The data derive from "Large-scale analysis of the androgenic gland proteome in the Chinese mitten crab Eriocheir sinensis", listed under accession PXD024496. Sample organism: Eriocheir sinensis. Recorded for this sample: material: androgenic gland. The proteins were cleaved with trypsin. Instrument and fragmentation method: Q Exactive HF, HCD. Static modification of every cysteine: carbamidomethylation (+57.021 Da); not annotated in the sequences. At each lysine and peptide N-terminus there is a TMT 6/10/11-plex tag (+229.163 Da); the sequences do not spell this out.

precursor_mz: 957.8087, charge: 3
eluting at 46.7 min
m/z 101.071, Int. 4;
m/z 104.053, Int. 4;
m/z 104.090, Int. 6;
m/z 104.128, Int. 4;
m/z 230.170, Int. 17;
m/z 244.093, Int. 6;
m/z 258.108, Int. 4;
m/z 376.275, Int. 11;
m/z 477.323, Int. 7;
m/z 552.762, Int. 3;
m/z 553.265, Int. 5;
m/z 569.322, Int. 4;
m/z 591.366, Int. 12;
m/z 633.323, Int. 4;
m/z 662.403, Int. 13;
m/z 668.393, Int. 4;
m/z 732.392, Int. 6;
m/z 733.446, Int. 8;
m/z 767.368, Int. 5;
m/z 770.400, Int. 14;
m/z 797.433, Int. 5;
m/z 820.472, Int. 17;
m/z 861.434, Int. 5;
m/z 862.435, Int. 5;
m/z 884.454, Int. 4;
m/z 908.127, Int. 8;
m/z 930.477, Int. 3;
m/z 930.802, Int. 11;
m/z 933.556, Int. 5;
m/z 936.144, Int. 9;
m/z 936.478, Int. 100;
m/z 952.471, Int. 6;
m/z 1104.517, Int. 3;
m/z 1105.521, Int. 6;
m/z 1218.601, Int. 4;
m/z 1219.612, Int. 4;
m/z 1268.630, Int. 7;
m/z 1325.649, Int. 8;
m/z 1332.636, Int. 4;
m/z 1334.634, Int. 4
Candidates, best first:
1. M(ox)QQVENELDQAQEQLSAANTK + a sodium ion in place of a proton (+21.982 Da) (site open) [very likely]
Peaks accounted for:
376.275  y1 +K
477.323  y2 +T
591.366  y3 +N
662.403  y4 +A
733.446  y5 +A
820.472  y6 +S
933.556  y7 +L
770.400  y12++
884.454  y14++ +LD
633.323  b3 +M(ox)QQ
732.392  b4 +V
861.434  b5 +E
1104.517  b7 +NE
1332.636  b9 +LD
569.322  b3-CH4SO
668.393  b4-CH4SO
797.433  b5-CH4SO
1268.630  b9-CH4SO
936.478  p-CH4SO+++
101.071  immonium Q
104.053  immonium M
230.170  tag ion
862.435  b5 isotope